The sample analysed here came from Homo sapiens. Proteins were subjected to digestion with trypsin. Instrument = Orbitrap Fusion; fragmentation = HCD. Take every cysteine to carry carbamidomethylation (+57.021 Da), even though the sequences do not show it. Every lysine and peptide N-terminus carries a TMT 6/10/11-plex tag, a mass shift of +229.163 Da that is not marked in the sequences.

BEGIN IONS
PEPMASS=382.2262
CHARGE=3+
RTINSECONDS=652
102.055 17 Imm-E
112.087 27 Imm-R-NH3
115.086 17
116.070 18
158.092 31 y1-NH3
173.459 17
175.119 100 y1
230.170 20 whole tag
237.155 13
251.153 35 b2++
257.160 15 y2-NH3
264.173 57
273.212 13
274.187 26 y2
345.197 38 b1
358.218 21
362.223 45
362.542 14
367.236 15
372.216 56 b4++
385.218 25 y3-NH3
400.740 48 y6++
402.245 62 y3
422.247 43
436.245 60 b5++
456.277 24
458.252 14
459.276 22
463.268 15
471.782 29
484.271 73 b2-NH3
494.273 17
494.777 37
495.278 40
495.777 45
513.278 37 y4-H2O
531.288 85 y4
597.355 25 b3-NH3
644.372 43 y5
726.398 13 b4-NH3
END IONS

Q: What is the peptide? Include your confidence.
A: DRIEQVR
Confidence in the match: confident, 99%

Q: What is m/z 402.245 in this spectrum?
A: The signal at m/z 402.245 is annotated y3: the last 3 residues (QVR), charge 1+.

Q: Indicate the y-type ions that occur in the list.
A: y1, y2, y3, y4, y5 and y6.

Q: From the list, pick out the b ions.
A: b1, b2, b4 and b5.